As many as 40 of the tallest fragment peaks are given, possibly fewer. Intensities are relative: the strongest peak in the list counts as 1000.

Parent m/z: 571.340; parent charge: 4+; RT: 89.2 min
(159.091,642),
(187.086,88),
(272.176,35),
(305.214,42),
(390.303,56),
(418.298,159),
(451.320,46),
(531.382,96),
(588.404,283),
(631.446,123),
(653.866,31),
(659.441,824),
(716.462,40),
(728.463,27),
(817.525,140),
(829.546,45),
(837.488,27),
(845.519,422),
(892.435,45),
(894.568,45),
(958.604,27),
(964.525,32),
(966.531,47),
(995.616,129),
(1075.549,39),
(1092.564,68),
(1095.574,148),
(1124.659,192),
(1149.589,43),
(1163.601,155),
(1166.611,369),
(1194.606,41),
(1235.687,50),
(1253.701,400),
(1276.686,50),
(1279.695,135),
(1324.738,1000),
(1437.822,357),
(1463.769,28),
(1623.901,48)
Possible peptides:
  (+304.21)-ILGAWLAEETSSLRK(+304.21) (prob. 99%)
Modified residues: a TMTpro tag on the N-terminus and a TMTpro tag on K15
Theoretical neutral mass: 2281.3291 Da
Intensity explained: 78%
Bonds covered: 11 of 14
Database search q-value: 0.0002
From protein: Neurochondrin (Ncdn, O35095)
Location: 398-412
Peak identities:
mz,ion
159.091,imm(W)
305.214,cleaved tag
390.303,a1
418.298,b1
451.320,y1
531.382,b2
588.404,b3
631.446,a4
653.866,y9-H2O^2
659.441,b4
817.525,a5
845.519,b5
894.568,y5
958.604,b6
995.616,y6
1124.659,y7
1235.687,y8-H2O
1253.701,y8
1324.738,y9
1437.822,y10
1623.901,y11

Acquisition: Biological source: Rattus norvegicus. Conditions of this sample: material: hippocampus; time: aged (70 weeks old at start); tmt mix: ethanol gavage and water gavage rats; fraction: 20. Digest: trypsin. The instrument used was Q Exactive HF.